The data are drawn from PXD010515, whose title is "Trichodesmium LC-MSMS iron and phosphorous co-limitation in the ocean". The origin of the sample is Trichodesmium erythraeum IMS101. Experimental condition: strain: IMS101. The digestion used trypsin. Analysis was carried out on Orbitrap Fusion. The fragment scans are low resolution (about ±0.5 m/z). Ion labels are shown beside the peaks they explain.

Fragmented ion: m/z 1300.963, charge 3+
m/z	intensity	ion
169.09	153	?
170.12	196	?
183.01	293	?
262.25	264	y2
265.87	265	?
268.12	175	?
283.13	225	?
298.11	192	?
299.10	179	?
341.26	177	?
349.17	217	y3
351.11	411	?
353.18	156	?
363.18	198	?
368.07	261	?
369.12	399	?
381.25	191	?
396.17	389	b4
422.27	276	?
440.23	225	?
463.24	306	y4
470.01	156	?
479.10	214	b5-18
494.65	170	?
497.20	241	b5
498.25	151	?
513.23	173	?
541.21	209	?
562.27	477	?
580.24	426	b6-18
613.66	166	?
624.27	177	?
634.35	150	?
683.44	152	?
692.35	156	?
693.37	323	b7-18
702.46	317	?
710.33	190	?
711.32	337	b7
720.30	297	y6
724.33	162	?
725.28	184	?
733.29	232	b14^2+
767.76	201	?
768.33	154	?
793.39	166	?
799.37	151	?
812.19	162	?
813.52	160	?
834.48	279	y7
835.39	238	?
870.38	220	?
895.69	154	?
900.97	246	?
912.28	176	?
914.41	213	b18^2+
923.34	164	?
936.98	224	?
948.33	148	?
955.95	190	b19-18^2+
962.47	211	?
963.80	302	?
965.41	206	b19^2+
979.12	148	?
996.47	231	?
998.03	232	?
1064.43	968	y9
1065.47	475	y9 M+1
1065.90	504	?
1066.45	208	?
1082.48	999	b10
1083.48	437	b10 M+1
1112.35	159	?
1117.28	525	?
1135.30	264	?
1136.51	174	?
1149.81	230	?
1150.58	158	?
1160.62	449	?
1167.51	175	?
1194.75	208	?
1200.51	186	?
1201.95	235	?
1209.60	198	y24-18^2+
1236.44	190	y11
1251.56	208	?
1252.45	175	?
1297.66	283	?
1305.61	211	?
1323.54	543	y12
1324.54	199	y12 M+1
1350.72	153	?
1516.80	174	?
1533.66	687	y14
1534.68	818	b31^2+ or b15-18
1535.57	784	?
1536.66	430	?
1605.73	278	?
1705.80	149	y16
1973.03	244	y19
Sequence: (pyro)-QQGVTTLNKEPANTSSSTTPVATAPISTATENQENSSR
ID confidence: very high, 99%
Alternative assignments: none
Monoisotopic mass: 3899.8621 Da
Explained intensity: 37%
Backbone bonds with an ion: 17 of 37
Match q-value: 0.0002
Source protein: Dihydrolipoamide acetyltransferase component of pyruvate dehydrogenase complex (Tery_1831, Q114I7)